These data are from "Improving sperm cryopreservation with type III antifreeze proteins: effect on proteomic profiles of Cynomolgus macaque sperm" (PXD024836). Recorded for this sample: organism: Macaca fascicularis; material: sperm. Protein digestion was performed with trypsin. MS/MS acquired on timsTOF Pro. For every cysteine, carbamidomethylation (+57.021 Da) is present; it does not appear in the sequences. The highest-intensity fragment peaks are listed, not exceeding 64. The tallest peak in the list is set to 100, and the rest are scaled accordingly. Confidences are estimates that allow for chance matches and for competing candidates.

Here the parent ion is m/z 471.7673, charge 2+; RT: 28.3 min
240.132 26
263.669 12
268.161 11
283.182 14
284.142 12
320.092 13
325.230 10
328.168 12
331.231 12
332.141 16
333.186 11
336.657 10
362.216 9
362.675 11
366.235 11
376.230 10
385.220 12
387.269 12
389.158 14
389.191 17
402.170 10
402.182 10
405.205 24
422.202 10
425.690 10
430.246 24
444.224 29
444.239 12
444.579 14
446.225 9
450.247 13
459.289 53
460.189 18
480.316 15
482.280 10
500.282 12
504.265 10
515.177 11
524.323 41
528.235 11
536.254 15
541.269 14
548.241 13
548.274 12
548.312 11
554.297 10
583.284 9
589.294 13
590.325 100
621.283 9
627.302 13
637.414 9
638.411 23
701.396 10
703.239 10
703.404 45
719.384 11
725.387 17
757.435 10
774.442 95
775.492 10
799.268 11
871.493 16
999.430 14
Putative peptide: APAIMQALK
Estimated confidence: near certain, 99%
Also possible: none found
Formula: C42H75N11O11S | Theoretical neutral mass: 941.5368 Da | Matched intensity: 34% | Bonds covered: 6 of 8 | Neutral mass: 941.520 Da | Residues whose order the peaks leave open: A7-K9
Fragment matches: 331.231: y3; 459.289: y4; 590.325: y5; 703.404: y6; 774.442: y7; 871.493: y8; 240.132: b3; 444.224: int AIMQ